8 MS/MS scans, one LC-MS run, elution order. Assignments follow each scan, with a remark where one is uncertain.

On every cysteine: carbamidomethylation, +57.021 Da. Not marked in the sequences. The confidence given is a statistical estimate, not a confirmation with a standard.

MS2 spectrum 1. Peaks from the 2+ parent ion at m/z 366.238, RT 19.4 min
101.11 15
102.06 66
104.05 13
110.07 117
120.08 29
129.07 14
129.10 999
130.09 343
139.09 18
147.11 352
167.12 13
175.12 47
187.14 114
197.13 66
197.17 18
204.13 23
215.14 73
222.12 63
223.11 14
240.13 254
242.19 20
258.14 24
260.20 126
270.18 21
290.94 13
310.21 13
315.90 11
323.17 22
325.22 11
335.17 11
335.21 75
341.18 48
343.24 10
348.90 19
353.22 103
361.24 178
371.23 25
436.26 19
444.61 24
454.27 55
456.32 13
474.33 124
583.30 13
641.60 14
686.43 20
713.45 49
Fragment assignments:
147.11  y1 +K
260.20  y2 +L
361.24  y3 +T
474.33  y4 +I
258.14  b3 +TGV
371.23  b4 +I
129.10  y1-H2O
130.09  y1-NH3
242.19  y2-H2O
343.24  y3-H2O
456.32  y4-H2O
240.13  b3-H2O
353.22  b4-H2O
454.27  b5-H2O
187.14  int IT-CO
197.13  int IT-H2O
215.14  int IT
270.18  int GVI
101.11  imm K
Top hit: TGVITLK, doubtful, 15%; else TGIVTLK, doubtful, 15%
The peaks leave doubt about the order of one residue pair.

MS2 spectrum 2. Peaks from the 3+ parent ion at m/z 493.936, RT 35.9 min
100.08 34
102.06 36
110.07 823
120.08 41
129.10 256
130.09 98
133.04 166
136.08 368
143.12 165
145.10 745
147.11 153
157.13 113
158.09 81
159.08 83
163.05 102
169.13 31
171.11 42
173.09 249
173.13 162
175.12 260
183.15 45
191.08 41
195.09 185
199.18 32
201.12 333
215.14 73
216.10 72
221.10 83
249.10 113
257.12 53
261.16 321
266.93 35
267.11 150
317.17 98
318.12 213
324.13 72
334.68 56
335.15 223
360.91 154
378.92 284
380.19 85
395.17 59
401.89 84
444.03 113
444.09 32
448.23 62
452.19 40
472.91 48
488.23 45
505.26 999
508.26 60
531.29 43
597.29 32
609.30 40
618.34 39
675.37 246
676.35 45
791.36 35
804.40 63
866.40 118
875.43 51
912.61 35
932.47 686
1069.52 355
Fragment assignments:
175.12  y1 +R
335.15  y2 +C
618.34  y5 +IIG
505.26  b4
158.09  y1-NH3
318.12  y2-NH3
488.23  y4-NH3
120.08  imm F
133.04  imm C(cam)
Top hit: MM[Oxidation]LLPLFIIGCR, doubtful, 20%; else M[Oxidation]MLLPLFIIGCR, doubtful, 10%
Too few site-determining ions to place the modification firmly.

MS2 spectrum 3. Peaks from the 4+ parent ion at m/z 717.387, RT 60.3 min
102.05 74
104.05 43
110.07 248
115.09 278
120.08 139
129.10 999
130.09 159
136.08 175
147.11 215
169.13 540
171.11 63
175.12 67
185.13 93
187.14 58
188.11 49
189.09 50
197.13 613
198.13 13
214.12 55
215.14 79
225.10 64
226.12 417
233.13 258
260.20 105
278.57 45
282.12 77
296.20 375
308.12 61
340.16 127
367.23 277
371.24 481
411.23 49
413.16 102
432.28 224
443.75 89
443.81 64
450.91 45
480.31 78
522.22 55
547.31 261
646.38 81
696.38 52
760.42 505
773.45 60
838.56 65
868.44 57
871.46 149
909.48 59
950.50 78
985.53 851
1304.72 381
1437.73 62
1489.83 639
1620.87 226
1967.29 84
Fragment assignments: -
Top hit: not identified
Several fragments fit a peptide of similar m/z: GKPVVALESTIISHGMPYPQNVDTALK/4 at m/z 717.14, with y1 147.11, y2 260.20, y4 432.28, y5 547.31, y6 646.38, y7 760.42, y9 985.53, b15 1489.83, b16 1620.87

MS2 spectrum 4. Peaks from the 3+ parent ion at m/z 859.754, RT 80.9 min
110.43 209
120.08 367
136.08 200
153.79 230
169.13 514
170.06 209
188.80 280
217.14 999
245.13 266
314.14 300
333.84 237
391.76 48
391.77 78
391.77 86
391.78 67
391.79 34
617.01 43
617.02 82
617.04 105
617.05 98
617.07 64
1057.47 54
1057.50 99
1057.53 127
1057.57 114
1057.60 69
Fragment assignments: -
Top hit: no confident match

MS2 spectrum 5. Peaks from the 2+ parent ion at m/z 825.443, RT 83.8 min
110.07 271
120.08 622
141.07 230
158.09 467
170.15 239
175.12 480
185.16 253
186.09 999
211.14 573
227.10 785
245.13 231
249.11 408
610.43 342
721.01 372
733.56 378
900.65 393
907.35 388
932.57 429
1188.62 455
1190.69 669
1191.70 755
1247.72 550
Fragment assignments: -
Top hit: none found

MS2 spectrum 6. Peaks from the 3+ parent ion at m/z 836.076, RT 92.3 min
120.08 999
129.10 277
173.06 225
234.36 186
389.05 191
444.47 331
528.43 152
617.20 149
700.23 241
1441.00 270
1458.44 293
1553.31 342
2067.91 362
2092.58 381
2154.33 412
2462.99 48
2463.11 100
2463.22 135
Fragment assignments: -
Top hit: unassigned

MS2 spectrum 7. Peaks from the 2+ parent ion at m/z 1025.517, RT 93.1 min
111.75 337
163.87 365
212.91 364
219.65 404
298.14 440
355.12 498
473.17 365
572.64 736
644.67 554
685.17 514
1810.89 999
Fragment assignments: -
Top hit: no confident match

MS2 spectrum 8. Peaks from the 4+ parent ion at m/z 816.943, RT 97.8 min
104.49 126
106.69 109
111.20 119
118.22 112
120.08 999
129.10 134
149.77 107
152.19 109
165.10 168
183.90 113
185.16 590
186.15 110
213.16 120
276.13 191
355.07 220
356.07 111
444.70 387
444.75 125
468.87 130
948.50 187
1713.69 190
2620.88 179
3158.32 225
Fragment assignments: -
Top hit: no reliable match

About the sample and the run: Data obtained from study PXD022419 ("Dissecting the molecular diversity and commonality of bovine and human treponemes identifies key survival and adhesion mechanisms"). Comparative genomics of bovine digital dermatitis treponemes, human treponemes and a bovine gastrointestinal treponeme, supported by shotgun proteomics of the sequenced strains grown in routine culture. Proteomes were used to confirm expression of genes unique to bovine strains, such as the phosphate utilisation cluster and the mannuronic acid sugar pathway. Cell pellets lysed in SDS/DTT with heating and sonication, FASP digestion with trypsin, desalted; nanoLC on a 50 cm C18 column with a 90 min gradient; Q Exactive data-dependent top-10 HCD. Experimental condition: material: cell pellet. The peptides result from digestion with trypsin. Which instrument? Q Exactive.